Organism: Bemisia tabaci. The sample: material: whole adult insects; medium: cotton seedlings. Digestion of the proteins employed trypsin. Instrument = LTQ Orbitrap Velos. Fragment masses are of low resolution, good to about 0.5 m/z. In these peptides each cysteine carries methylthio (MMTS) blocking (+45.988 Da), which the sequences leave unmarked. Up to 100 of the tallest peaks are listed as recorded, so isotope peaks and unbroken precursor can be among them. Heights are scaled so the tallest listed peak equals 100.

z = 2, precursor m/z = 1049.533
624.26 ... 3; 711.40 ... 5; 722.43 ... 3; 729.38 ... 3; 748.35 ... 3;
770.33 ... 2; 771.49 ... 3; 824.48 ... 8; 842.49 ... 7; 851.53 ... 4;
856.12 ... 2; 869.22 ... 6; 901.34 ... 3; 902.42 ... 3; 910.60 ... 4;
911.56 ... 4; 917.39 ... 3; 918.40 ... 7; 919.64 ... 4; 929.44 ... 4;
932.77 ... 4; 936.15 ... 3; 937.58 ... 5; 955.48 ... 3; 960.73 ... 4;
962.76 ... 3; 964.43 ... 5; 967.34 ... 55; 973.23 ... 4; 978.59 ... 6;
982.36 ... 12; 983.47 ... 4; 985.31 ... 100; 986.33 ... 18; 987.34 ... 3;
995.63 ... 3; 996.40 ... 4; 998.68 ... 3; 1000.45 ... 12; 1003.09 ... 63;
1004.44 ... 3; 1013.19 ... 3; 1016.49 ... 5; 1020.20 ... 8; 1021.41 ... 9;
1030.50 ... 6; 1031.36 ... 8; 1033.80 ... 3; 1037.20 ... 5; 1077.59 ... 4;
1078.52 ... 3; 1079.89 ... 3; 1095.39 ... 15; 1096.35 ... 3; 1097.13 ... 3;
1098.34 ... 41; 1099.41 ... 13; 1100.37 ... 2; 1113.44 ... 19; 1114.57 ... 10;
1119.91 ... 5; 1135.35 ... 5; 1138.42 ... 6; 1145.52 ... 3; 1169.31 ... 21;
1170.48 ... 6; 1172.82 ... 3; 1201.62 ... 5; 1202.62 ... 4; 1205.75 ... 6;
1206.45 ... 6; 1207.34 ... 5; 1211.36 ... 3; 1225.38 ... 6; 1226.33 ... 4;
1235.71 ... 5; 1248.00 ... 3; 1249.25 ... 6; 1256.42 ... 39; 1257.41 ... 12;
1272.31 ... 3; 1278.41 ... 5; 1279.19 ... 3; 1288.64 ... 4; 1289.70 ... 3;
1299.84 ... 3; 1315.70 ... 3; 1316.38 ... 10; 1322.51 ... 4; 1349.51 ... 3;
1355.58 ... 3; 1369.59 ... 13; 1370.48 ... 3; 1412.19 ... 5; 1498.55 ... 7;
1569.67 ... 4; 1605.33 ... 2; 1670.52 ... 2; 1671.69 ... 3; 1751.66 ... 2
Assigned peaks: y8 at 985.31, y9 at 1098.34, y10 at 1169.31, y11 at 1256.42, y12 at 1369.59, y13 at 1498.55, y14 at 1569.67, b10 at 929.44, b11 at 1000.45, b12 at 1113.44, b17 at 1751.66, y8-H2O at 967.34, b11-H2O at 982.36, b12-H2O at 1095.39, a10 at 901.34, b11-H2O iso1 at 983.47, y8 iso1 at 986.33, b12-H2O iso1 at 1096.35, y9 iso1 at 1099.41, b12 iso1 at 1114.57, y10 iso1 at 1170.48, y11 iso1 at 1257.41, y12 iso1 at 1370.48
Rank 1: LGVSATAEISALPQCTYSLK
Match probability: 0.99
Modified residues: only the fixed ones; Formula: C91H152N22O30S2; Monoisotopic mass: 2097.0486 Da; Matched intensity: 52%; Backbone bonds with an ion: 8 of 19; Observed mass: 2097.051 Da; Stretches of unproven order: L1-T6, P13-Y17, S18-K20